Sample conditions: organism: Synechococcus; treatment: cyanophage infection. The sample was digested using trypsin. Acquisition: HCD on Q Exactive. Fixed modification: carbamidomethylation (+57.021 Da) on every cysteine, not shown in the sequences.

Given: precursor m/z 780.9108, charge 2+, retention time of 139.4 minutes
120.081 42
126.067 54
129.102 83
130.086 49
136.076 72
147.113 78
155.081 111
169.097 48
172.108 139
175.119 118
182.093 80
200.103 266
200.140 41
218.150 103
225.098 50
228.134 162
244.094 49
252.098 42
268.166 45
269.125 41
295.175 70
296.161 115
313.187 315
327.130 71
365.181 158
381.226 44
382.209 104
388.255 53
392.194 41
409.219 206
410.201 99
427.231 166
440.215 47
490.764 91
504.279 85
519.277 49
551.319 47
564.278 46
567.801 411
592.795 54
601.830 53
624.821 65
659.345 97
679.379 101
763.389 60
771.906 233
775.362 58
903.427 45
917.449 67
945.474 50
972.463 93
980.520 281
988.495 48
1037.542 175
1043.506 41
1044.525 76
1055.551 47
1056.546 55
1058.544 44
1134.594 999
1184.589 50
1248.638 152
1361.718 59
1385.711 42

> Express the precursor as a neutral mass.
By the relation M = (m/z − 1.00728) × 2, M is 1559.807 Da.

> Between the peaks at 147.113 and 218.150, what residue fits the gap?
The spacing of 71.037 matches alanine (A), whose residue mass is 71.037.

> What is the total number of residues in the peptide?
16 residues long.

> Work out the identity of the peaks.
y(1): 147.113
y(2): 218.150
y(4): 388.255
y(5): 551.319
y(7): 679.379
y(10): 980.520
y(10)^2: 490.764
y(11): 1037.542
y(11)^2: 519.277
y(12): 1134.594
y(12)^2: 567.801
y(13): 1248.638
y(13)^2: 624.821
y(14): 1361.718
b(2): 200.103
b(3): 313.187
b(4): 427.231
y(1)-18: 129.102
y(1)-17: 130.086
y(2)-18: 200.140
b(2)-18: 182.093
b(3)-18: 295.175
b(3)-17: 296.161
b(4)-18: 409.219
b(4)-17: 410.201
b(6)-17: 564.278
a(2): 172.108
precursor-18^2: 771.906
PG internal: 155.081
LN internal: 228.134
NPG internal: 269.125
LNPG internal: 382.209
imm(F): 120.081
imm(Y): 136.076

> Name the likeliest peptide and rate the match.
QALNPGPGFGAYGIAK, 0.99

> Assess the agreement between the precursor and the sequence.
Computed m/z 780.9121, giving -1.7 ppm error.

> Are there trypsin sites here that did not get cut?
There are none.

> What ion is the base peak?
The peak at m/z 1134.594 is assigned to y(12), which represents the last 12 residues (PGPGFGAYGIAK), charge 1+.